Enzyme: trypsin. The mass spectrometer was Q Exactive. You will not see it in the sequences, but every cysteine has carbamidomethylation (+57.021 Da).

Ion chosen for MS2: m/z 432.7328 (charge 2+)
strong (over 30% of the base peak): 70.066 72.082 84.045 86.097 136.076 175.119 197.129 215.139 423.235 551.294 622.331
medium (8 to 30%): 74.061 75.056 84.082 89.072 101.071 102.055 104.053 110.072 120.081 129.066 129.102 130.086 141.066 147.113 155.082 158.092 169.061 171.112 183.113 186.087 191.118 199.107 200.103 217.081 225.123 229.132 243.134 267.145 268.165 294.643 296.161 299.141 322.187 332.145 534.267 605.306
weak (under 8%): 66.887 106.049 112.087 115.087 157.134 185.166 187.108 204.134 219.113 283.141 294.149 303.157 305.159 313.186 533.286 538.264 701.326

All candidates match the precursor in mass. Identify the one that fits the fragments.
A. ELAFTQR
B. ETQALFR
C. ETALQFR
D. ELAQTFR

ELAQTFR, choice D.

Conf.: 0.99
Assigned peaks:
- 74.06: Imm-T
- 84.05: Imm-E-H2O
- 86.10: Imm-L/I
- 101.07: Imm-Q
- 102.06: a1
- 112.09: Imm-R-NH3
- 120.08: Imm-F
- 158.09: y1-NH3
- 175.12: y1
- 200.10: internal AQ
- 215.14: a2
- 225.12: b2-H2O
- 243.13: b2
- 267.15: y4-H2O^2+
- 296.16: b3-H2O
- 303.16: y5-NH3^2+
- 305.16: y2-NH3
- 313.19: internal LAQ
- 322.19: y2
- 423.24: y3
- 533.29: y4-H2O
- 534.27: y4-NH3
- 551.29: y4
- 605.31: y5-NH3
- 622.33: y5